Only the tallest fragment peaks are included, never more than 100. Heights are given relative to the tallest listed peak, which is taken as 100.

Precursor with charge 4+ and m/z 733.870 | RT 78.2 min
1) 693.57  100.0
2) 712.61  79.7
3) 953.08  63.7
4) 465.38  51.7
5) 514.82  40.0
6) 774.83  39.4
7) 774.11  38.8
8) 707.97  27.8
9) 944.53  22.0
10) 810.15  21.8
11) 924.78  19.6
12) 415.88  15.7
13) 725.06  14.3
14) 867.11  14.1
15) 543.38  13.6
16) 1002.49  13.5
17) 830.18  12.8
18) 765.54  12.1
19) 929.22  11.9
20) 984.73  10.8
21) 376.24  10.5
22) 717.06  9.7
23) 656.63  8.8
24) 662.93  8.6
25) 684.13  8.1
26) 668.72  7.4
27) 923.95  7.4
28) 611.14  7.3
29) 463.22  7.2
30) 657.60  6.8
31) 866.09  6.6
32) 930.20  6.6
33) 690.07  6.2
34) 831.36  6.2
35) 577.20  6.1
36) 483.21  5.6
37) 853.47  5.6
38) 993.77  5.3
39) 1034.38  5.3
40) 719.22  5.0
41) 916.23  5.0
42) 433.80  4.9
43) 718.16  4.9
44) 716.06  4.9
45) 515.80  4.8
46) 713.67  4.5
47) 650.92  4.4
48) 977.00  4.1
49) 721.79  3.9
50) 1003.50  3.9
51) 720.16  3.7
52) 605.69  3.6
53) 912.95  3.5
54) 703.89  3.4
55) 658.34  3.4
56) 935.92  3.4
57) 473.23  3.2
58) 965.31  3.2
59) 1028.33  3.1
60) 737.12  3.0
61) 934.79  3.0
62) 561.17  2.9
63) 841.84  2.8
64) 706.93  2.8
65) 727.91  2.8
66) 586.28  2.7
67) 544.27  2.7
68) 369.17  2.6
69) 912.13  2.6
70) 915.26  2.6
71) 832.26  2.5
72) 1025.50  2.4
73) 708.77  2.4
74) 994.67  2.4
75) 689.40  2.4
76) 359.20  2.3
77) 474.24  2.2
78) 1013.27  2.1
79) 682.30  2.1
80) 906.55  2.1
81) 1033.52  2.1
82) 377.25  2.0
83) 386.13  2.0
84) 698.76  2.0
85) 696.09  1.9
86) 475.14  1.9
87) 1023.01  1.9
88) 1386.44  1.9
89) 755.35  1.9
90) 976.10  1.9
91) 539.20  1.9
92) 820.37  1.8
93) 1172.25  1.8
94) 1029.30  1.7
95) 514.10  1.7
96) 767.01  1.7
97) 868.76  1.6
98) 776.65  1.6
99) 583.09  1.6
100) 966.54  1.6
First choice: (+229.16)-C(+57.02)PVMLVVGDNAPAEEGVVEC(+57.02)NSK(+229.16) (confidence 0.99)
Monoisotopic mass: 2931.4546 Da
Share of listed intensity explained: 49%
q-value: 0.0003
Protein: Protein NDRG4 (Ndrg4, Q8BTG7)
Species: Mus musculus
Observed mass: 2931.451 Da
Ion assignments: 693.57 [b11 2+]; 953.08 [y16 2+]; 514.82 [b7 2+]; 774.83 [y12 2+]; 810.15 [y13 2+]; 924.78 [y15 2+]; 867.11 [y14 2+]; 543.38 [b8 2+]; 1002.49 [y17 2+]; 830.18 [b5]; 765.54 [y12-H2O 2+ or y12-NH3 2+]; 929.22 [b6]; 984.73 [b17 2+]; 376.24 [y1]; 717.06 [b4]; 684.13 [b11-H2O 2+]; 463.22 [y2]; 866.09 [y5]; 930.20 [b6 13C]; 831.36 [b5 13C]; 577.20 [y3]; 719.22 [y4-H2O]; 718.16 [b4 13C]; 965.31 [y6]; 1028.33 [b7]; 737.12 [y4]; 377.25 [y1 13C]; 1029.30 [b7 13C]

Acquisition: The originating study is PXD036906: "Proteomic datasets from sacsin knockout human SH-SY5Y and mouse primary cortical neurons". Organism of origin: Mus musculus. Protein cleavage by trypsin. Fragment ions were generated by CID. Fragments were measured at unit resolution, so match them within 0.5 m/z.